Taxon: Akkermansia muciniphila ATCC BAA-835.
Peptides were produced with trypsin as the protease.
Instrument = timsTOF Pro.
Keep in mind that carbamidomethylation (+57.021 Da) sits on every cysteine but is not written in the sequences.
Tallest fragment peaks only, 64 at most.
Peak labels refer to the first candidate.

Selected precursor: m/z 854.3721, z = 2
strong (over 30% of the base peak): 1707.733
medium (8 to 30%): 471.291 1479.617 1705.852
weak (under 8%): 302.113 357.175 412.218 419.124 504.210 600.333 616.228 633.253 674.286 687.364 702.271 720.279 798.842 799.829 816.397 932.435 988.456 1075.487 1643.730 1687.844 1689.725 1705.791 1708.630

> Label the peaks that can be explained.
{"b3": 357.175, "y5": 471.291, "b4": 504.210, "y6": 600.333, "b5-NH3": 616.228, "b5": 633.253, "y7": 687.364, "b6-H2O": 702.271, "b6": 720.279, "y10": 988.456, "y11": 1075.487, "y14": 1479.617, "p": 1707.733}

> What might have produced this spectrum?
LDQM[Oxidation]ESGDESEPGGLK (0.99)

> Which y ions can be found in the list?
y5, y6, y7, y10, y11 and y14.

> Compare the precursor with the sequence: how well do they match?
The mass error is -0.5 ppm, as the calculated m/z is 854.3725.

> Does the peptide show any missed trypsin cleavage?
None.

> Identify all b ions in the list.
b3, b4, b5 and b6.